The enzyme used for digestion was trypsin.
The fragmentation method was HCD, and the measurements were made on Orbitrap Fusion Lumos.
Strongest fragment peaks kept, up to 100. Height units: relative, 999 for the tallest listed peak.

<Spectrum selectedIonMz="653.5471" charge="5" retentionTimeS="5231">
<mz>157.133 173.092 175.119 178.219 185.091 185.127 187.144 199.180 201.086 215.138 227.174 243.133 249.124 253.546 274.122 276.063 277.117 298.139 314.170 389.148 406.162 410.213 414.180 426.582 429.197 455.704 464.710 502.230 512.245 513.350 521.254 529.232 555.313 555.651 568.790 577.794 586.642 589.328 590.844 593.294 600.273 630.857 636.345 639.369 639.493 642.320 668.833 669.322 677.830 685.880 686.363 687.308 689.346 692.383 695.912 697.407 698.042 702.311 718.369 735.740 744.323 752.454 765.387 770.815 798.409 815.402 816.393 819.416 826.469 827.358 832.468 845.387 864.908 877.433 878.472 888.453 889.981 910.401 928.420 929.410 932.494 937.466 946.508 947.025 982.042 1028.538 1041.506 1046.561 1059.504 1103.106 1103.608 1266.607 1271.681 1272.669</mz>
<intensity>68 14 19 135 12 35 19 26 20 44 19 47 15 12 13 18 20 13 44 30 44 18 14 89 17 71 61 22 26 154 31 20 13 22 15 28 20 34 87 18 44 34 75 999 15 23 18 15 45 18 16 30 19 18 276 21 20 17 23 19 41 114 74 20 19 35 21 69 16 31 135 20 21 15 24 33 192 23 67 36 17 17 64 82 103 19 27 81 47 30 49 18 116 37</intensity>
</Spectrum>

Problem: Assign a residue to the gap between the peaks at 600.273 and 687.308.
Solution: Subtraction gives 87.035, which matches the residue mass of serine (S) (87.032).

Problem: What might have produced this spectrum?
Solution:
1) K(gg)DGNASGTTLLEALDC(cam)ILPPTRPTDKPLR (0.99)

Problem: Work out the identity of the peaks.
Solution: y_1 (175.119); y_4 (513.350); y_7 (826.469); y_10++ (590.844); y_11++ (639.369); y_11+++ (426.582); y_12++ (695.912); y_13++ (752.454); y_14++ (832.468); y_14+++ (555.313); y_15++ (889.981); y_17++ (982.042); y_18++ (1046.561); y_18+++ (698.042); y_19++ (1103.106); y_19+++ (735.740); b_4 (529.232); b_5 (600.273); b_6 (687.308); b_7 (744.323); b_10 (1059.504); y_11-NH3++ (630.857); b_8-H2O (827.358); b_8-H2O++ (414.180); b_9-H2O++ (464.710); b_10-H2O++ (521.254); b_11-H2O++ (577.794); b_12-H2O++ (642.320); b_13-H2O++ (677.830); int AL-CO (157.133); int EA-CO (173.092); int AL (185.127); int TL-CO (187.144); int LL-CO (199.180); int EA (201.086); int TL (215.138); int LL (227.174); int LE (243.133); int C(cam)I (274.122); int DC(cam) (276.063); int LEA (314.170); int LDC(cam) (389.148); int EALD (429.197); int LDC(cam)I (502.230); y_14+++ M+1 (555.651); y_19++ M+1 (1103.608)